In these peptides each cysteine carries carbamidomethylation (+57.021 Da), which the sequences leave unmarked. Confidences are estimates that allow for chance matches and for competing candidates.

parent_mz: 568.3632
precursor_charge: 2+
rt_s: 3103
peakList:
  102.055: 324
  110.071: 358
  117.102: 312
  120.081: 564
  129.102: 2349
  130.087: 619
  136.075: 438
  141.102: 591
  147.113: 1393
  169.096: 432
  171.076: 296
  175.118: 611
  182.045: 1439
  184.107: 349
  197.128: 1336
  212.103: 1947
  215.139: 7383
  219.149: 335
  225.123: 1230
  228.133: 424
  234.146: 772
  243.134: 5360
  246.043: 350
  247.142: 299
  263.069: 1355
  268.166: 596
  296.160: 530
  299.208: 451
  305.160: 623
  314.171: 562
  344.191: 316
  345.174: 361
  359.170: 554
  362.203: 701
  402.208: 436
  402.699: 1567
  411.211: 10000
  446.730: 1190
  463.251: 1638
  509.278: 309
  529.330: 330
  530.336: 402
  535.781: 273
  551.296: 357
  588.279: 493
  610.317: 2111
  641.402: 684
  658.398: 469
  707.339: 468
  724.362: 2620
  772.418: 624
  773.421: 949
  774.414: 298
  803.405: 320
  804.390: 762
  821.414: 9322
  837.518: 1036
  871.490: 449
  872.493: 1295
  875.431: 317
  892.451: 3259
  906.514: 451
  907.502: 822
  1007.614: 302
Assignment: KGLPVPQVVAK
How sure: 0.90
Mods: none
Formula: C53H94N14O13
Precursor mass error: -0.6 ppm
Intensity explained: 9%
Bond coverage: 3 of 10
Order not fixed by the main ion series: K1-L3, P4-V5, P6-A10
Ion assignments:
y1-18 129.102
y1-17 130.087
y1 147.113
b2-17 169.096
b3 299.208
y6 641.402
y8 837.518
Further peaks fit a co-eluting peptide: ELAPNFTQSK/2 at m/z 567.79, with y2 234.146, b2 243.134, b3 314.171, y3 362.203, y4 463.251, y5 610.317, y6 724.362, y7 821.414, y8 892.451

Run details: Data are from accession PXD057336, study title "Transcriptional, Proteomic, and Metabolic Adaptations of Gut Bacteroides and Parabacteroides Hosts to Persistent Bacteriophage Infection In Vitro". Proteolysis: trypsin. Note that the data were acquired on Orbitrap Exploris 480 with HCD fragmentation.